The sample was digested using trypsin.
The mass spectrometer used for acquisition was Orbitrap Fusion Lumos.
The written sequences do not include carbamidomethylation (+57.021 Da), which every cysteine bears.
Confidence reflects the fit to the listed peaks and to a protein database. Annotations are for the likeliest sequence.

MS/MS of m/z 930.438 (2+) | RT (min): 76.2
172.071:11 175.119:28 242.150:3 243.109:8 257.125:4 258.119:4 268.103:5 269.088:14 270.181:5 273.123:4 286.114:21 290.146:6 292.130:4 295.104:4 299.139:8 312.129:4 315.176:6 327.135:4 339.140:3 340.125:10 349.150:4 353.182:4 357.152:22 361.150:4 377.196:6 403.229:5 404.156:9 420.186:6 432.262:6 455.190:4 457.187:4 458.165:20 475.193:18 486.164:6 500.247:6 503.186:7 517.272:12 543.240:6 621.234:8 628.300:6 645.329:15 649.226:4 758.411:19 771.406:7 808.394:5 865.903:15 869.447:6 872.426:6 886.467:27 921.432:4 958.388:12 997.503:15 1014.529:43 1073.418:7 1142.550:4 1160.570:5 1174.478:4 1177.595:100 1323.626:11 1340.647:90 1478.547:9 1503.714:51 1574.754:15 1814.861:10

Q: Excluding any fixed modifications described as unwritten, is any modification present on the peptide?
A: No, there is none to report.

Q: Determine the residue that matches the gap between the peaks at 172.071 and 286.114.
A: It works out to 114.043, which fits asparagine (N) (residue mass 114.043).

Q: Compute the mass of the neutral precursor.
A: 1858.861 Da, found by subtracting 1.00728 from the m/z and multiplying the difference by 2.

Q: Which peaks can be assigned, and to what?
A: 175.119: y1 +R; 290.146: y2 +D; 403.229: y3 +L; 517.272: y4 +N; 645.329: y5 +Q; 758.411: y6 +L; 886.467: y7 +Q; 1014.529: y8 +Q; 1177.595: y9 +Y; 1340.647: y10 +Y; 1503.714: y11 +Y; 1574.754: y12 +A; 172.071: b2 +NG; 286.114: b3 +N; 357.152: b4 +A; 500.247: y4-NH3; 628.300: y5-NH3; 869.447: y7-NH3; 997.503: y8-NH3; 1160.570: y9-NH3; 1323.626: y10-NH3; 268.103: b3-H2O; 269.088: b3-NH3; 339.140: b4-H2O; 340.125: b4-NH3; 503.186: b5-NH3; 258.119: a3; 921.432: precursor-H2O++; 242.150: QL internal; 243.109: QN internal; 257.125: QQ internal; 292.130: YQ internal; 299.139: YY-CO internal; 327.135: YY internal; 349.150: NAY internal; 420.186: YQQ internal; 455.190: YYQ internal

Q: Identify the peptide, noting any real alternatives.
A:
  NGNAYYYQQLQNLDR | 99%

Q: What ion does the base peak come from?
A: The peak at m/z 1177.595 belongs to y9, i.e. the last 9 residues (YQQLQNLDR), charge 1+.

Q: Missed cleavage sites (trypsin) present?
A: None were missed.

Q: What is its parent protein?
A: Hemocyanin/hexamerin middle domain-containing protein (g.40483, A0A1B6FND4, Cuerna arida), residues 310 to 324.

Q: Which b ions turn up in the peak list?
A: b2, b3 and b4.